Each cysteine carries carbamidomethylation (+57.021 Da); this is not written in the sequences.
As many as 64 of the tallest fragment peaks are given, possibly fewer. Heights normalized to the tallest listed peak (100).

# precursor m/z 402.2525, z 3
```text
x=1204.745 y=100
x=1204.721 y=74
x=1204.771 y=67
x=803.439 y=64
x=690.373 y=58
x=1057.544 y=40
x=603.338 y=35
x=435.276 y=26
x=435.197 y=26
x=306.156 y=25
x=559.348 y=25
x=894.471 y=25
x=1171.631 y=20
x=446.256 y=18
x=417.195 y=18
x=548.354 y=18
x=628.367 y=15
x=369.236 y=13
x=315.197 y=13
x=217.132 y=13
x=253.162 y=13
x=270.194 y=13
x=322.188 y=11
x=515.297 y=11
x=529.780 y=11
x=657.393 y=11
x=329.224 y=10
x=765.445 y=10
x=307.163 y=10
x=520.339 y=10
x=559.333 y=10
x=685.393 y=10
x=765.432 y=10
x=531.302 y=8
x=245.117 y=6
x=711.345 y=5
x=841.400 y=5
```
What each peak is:
mz,ion
322.19,y(2)
435.28,y(3)
548.35,y(4)
270.19,b(2)
520.34,b(4)
657.39,b(5)
253.16,b(2)-NH3
1204.75,precursor
Candidates:
#1 IRHLHLLFR (prob. 90%)
Molecular formula: C57H93N19O10
Intensity explained: 23%
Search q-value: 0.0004
Source protein: acid phosphatase (D915_010950, A0A4E0RA78)
Residues the ladder does not order: I1-R2, H3-L4, F8-R9

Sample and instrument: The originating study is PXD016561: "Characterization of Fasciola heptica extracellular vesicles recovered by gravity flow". Derived from Fasciola hepatica. Extracellular vesicles from 5 h adult worm excretory-secretory culture, concentrated by gravity flow dialysis (1000 kDa) and 0.2 µm filtered; in-solution trypsin digestion, C18 stage tip, nanoLC-ESI-MS/MS on Orbitrap Fusion, Mascot/Scaffold search. Recorded for this sample: material: extracellular vesicles from excretory-secretory products; time: adult stage, 5 h culture; extract: gravity flow dialysis isolation. For digestion, trypsin was used.